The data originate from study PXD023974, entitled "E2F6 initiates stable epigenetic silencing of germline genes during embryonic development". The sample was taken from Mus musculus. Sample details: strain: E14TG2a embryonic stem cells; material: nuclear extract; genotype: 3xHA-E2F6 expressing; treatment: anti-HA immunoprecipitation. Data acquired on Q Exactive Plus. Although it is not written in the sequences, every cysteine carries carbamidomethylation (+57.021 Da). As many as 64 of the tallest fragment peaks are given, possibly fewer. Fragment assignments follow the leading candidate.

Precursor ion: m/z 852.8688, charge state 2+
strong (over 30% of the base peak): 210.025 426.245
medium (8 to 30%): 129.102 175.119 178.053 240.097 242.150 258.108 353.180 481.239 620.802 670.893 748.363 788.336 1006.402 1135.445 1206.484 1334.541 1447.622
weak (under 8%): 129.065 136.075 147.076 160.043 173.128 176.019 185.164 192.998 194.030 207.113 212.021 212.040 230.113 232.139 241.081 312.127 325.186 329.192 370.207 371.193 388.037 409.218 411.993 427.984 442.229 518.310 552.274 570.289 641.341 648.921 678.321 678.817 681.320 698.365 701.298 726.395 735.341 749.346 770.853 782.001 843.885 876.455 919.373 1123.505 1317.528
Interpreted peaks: 175.119: y1 +R | 232.139: y2 +G | 329.192: y3 +P | 426.245: y4 +P | 701.298: y6 +CD | 788.336: y7 +S | 919.373: y8 +M | 1006.402: y9 +S | 1135.445: y10 +E | 1206.484: y11 +A | 1334.541: y12 +Q | 1447.622: y13 +L | 258.108: b2 +EQ | 371.193: b3 +L | 570.289: b5 +QA | 409.218: y4-17 | 240.097: b2-18 | 241.081: b2-17 | 353.180: b3-18 | 481.239: b4-18 | 552.274: b5-18 | 681.320: b6-18 | 230.113: a2 | 242.150: QL internal | 370.207: QLQ internal | 442.229: LQAE internal
Proposed sequence: EQLQAESMSCDPPGR (very high, 99%)
PTMs: only the fixed ones; Chemical formula: C67H109N21O27S2; Monoisotopic mass: 1703.7243 Da; Precursor mass error: -0.7 ppm; Source protein: CWF19-like protein 2 (Cwf19l2, Q8BG79); Protein positions: 447-461; Residues the ladder does not order: E1-Q2, C10-D11